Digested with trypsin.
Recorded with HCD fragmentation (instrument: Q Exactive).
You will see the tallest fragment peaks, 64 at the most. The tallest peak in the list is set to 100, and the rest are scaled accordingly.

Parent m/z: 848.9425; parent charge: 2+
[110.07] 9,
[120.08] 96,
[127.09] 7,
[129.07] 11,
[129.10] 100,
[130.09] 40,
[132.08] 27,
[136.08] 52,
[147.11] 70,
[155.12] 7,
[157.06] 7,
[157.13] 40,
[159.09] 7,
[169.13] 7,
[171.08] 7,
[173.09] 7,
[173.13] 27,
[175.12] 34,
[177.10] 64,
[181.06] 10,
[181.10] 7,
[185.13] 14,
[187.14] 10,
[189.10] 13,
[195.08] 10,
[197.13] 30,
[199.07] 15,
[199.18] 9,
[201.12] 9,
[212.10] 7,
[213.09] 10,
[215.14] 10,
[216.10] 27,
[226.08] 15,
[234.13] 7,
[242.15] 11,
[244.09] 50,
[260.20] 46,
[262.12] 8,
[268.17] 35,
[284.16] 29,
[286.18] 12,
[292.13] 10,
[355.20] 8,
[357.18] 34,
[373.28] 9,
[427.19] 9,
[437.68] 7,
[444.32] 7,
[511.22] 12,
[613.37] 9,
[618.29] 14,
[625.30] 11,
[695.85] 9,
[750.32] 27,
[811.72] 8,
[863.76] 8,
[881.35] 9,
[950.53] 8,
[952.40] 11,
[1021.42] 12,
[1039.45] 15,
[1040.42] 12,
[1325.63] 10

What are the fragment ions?
147.11 = y1, 260.20 = y2, 373.28 = y3, 444.32 = y4, 750.32 = b6, 881.35 = b7, 952.40 = b8, 1039.45 = b9, 129.10 = y1-H2O, 130.09 = y1-NH3, 1021.42 = b9-H2O, 511.22 = b9-H2O++, 618.29 = b11-H2O++, 268.17 = internal LTA-H2O, 286.18 = internal LTA, 120.08 = F immonium

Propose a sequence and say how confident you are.
RMFEGEMASLTAILK, 99%

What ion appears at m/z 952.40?
The peak at m/z 952.40 is b8: the first 8 residues (RMFEGEMA), charge 1+.